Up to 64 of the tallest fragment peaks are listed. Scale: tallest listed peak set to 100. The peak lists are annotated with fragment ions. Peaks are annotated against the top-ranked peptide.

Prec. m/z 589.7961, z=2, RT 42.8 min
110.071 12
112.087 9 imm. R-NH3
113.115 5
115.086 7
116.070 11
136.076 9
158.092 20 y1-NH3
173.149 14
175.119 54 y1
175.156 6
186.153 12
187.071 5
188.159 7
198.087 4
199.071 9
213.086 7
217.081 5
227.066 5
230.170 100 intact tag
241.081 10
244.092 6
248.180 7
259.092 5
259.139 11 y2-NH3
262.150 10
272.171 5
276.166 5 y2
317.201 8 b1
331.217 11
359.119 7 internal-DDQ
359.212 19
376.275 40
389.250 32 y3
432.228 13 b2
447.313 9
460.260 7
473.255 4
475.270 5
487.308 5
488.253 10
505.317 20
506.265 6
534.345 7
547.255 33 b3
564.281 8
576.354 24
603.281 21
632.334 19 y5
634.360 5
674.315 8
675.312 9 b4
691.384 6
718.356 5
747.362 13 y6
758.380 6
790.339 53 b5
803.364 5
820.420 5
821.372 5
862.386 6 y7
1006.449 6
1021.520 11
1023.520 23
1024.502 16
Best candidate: [TMT6plex]-SDDQDLTR
Assignment confidence: 0.99
Modifications: a TMT 6/10/11-plex tag on the N-terminus | Formula: C44[13C]4H80N13[15N]O20 | Monoisotopic mass: 1177.5778 Da | Mass error: -0.1 ppm | Explained intensity: 46% | Cleavages seen: 7 of 7 | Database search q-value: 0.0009 | Residues whose order the peaks leave open: none

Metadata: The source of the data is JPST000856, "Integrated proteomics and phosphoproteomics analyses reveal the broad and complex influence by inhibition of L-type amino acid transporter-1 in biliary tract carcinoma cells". The sample is from Homo sapiens. The sample: strain: KKU-055; material: biliary tract cancer cells; extract: whole proteome. Proteins were cut into peptides with trypsin. Measured on Q Exactive.